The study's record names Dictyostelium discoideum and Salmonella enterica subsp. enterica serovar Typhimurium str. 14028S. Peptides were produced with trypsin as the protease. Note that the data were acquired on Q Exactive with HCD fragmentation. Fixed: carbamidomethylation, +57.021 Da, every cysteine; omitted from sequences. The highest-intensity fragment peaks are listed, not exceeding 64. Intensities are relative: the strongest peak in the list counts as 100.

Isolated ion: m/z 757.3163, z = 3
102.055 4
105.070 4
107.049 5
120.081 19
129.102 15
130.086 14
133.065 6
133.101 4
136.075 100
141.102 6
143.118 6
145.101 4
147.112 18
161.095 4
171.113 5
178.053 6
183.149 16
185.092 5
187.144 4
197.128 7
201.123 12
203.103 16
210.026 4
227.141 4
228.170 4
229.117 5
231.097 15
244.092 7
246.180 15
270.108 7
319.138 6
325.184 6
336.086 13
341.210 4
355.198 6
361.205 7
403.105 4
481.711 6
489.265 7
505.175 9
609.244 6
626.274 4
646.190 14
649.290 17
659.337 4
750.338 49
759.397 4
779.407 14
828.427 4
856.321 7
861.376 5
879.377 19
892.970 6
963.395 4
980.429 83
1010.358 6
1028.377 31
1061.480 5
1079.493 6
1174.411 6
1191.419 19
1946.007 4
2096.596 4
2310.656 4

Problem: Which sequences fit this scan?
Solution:
1. DGPINEDDGDYVTETCQDVK [99%]

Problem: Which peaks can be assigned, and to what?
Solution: y(1) 147.112 | y(2) 246.180 | y(3) 361.205 | y(4) 489.265 | y(5) 649.290 | y(6) 750.338 | y(7) 879.377 | y(8) 980.429 | y(9) 1079.493 | b(3) 270.108 | b(6) 626.274 | b(8) 856.321 | b(10) 1028.377 | b(11) 1191.419 | y(1)-H2O 129.102 | y(1)-NH3 130.086 | y(2)-H2O 228.170 | y(7)-H2O 861.376 | y(8)-NH3 963.395 | y(8)-H2O++ 481.711 | y(9)-H2O 1061.480 | b(6)-NH3 609.244 | b(10)-H2O 1010.358 | b(11)-NH3 1174.411 | VT internal 201.123 | TE-CO internal 203.103 | TE internal 231.097 | NE internal 244.092 | PIN internal 325.184 | DDGD internal 403.105 | Imm-E 102.055 | Imm-Y 136.075

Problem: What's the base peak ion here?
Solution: Identity of m/z 136.075: Imm-Y - the immonium ion of tyrosine.

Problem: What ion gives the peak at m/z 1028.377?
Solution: The ion at m/z 1028.377 is b(10), corresponding to the first 10 residues (DGPINEDDGD), charge 1+.

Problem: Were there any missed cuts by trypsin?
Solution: Missed cleavages: none.